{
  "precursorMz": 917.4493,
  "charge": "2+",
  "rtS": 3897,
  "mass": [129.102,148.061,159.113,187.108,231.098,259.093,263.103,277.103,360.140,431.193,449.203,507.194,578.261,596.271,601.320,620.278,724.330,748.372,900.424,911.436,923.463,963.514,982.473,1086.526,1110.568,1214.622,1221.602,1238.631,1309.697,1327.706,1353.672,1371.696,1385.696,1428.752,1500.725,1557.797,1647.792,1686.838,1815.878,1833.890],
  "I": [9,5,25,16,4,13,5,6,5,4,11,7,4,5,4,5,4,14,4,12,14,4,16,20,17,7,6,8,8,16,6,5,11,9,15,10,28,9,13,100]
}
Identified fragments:
1833.890: precursor
1647.792: y13
159.113: a2
1086.526: b9
1110.568: y9
1327.706: b11
982.473: y8
187.108: b2
1500.725: y12
923.463: b8
748.372: y6
259.093: y2-H2O
911.436: y7
1385.696: y11
449.203: b4
1557.797: b13
1686.838: b14
1428.752: b12
1309.697: b11-H2O
1238.631: y10
1214.622: b10
507.194: y4
277.103: y2
1221.602: y10-NH3
148.061: y1
360.140: internal TEE
596.271: b5
263.103: internal FD
620.278: y5
724.330: b6
578.261: b5-H2O
231.098: internal TE
431.193: b4-H2O
Possible identities:
1. SVFDFQKAYKLTEEE - secure, 99%
Monoisotopic mass: 1832.8832 Da
Bond coverage: 13 of 14
From protein: Deoxyribonuclease gamma (DNASE1L3, Q13609)
Taxon: Homo sapiens
Order taken from the database: S1-V2

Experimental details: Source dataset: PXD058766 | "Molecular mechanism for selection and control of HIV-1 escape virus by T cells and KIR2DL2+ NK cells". The study's record names Homo sapiens and Human immunodeficiency virus 1. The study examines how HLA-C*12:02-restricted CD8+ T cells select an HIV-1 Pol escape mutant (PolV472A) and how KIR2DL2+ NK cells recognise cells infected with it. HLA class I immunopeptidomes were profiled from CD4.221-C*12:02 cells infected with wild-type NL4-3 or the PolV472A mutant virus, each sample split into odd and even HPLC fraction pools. Sample conditions: strain: CD4.221-C*12:02; material: B lymphoblastoid cells; treatment: HIV-1 NL4-3 PolV472A infection; genotype: virus Pol V472A mutant; time: 3 days post infection; extract: HLA class I peptides (W6/32 immunoprecipitation); fraction: even fraction pool. Protease digestion: not performed. Instrument | Q Exactive HF.